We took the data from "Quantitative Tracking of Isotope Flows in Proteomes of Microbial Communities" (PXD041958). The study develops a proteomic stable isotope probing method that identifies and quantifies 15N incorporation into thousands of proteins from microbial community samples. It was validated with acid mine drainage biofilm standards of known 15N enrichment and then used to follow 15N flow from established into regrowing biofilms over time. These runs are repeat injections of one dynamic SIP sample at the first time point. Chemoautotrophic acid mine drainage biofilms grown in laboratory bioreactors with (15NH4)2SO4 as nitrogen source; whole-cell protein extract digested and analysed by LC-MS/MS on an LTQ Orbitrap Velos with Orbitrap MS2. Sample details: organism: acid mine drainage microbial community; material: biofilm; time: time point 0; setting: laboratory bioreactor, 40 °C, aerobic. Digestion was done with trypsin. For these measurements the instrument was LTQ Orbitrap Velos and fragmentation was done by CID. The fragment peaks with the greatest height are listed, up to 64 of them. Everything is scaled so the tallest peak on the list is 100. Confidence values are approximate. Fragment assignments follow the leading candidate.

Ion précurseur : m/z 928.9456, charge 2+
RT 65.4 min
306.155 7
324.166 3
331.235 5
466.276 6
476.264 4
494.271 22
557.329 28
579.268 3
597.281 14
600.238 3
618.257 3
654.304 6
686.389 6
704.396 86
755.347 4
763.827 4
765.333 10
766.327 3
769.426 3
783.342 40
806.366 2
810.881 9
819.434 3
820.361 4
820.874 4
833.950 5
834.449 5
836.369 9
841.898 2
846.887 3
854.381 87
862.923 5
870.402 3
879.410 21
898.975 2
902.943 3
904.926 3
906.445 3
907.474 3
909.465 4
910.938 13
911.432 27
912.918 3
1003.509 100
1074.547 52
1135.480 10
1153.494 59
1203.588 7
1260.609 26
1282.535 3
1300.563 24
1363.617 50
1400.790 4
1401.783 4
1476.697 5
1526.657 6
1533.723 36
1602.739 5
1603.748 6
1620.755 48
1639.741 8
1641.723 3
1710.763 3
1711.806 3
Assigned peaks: 331.235 = y_3, 557.329 = y_5, 704.396 = y_6, 1003.509 = y_9, 1074.547 = y_10, 1203.588 = y_11, 1260.609 = y_12, 1363.617 = y_13, 1476.697 = y_14, 1533.723 = y_15, 1620.755 = y_16, 810.881 = y_16++, 879.410 = y_17++, 324.166 = b_3, 494.271 = b_5, 597.281 = b_6, 654.304 = b_7, 783.342 = b_8, 854.381 = b_9, 1153.494 = b_12, 1300.563 = b_13, 1526.657 = b_15, 763.827 = b_15++, 1639.741 = b_16, 1710.763 = b_17, 686.389 = y_6-H2O, 1602.739 = y_16-H2O, 870.402 = y_17-H2O++, 306.155 = b_3-H2O, 476.264 = b_5-H2O, 579.268 = b_6-H2O, 765.333 = b_8-H2O, 836.369 = b_9-H2O, 1135.480 = b_12-H2O, 846.887 = b_17-H2O++, 466.276 = a_5, 755.347 = a_8, 1603.748 = y_16-H2O iso1
Peptide candidates:
* VHSGICGQ[+0.9840]APSDFPEIAK	99%
Modified residues: deamidation on Q8 | Elemental formula: C81H125N21O27S | Calculated mass: 1855.8774 Da | Precursor error: -0.4 ppm | Intensity explained: 87% | Cleavages seen: 14 of 17 | Neutral mass: 1855.877 Da | Order taken from the database: P10-D12, P14-E15